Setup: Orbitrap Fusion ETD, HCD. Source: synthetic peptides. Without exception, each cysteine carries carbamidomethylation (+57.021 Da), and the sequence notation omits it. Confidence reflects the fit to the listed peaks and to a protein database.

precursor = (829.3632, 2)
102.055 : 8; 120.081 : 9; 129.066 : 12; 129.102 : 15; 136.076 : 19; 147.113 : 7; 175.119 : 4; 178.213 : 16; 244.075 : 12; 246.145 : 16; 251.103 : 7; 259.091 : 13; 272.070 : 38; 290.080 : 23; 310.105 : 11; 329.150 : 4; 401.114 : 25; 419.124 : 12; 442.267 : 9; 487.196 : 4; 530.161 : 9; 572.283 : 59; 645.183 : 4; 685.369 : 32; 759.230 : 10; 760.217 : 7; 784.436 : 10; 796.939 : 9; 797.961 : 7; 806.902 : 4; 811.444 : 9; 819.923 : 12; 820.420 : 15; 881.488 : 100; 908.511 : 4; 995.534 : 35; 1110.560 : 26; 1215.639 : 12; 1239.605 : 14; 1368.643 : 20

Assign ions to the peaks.
329.150 is y2, 572.283 is y4, 685.369 is y5, 784.436 is y6, 881.488 is y7, 995.534 is y8, 1110.560 is y9, 1239.605 is y10, 1368.643 is y11, 290.080 is b2, 419.124 is b3, 272.070 is b2-18, 401.114 is b3-18, 530.161 is b4-18, 645.183 is b5-18, 759.230 is b6-18, 760.217 is b6-17, 102.055 is a1, 251.103 is SY internal, 259.091 is EE internal, 120.081 is immonium F, 136.076 is immonium Y

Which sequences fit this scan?
ECEEDNPVIRSYF
Confidence: 99%
Lower-ranked matches: n/a

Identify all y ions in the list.
y2, y4, y5, y6, y7, y8, y9, y10 and y11.

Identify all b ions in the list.
b2 and b3.

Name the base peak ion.
Peak at m/z 881.488, assigned y7: the last 7 residues (PVIRSYF), charge 1+.